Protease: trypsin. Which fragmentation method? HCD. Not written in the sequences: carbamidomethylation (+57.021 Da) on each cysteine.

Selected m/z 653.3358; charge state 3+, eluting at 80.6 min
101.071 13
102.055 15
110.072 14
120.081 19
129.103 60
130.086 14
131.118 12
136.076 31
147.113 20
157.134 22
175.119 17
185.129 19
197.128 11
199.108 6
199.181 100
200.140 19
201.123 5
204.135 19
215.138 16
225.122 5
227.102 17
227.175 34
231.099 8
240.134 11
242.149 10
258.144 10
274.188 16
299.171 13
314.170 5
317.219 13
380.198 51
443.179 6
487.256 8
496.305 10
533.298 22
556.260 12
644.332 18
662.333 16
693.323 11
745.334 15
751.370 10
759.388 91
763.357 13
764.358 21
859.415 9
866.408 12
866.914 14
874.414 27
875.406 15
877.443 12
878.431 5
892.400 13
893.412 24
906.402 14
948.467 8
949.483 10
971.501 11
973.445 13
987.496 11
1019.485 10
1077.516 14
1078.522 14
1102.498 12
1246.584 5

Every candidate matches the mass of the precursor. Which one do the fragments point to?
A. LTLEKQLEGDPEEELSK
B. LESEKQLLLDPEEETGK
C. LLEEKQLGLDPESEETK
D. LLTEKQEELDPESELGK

Answer: D

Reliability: high
Assigned peaks: y1 +K (147.113); y2 +G (204.135); y3 +L (317.219); y5 +SE (533.298); y6 +E (662.333); y7 +P (759.388); y7^2 (380.198); y8 +D (874.414); y9 +L (987.496); y13^2 (751.370); y15^2 +TE (866.408); b2 +LL (227.175); b8 (971.501); y1-H2O (129.103); y1-NH3 (130.086); y5-H2O^2 (258.144); y6-H2O (644.332); a2 (199.181); internal LT-H2O (197.128); internal PE-CO (199.108); internal LT (215.138); internal PE (227.102); internal TE (231.099); internal PESE (443.179); internal PESEL (556.260); Q immonium (101.071); E immonium (102.055); y15^2 iso1 (866.914)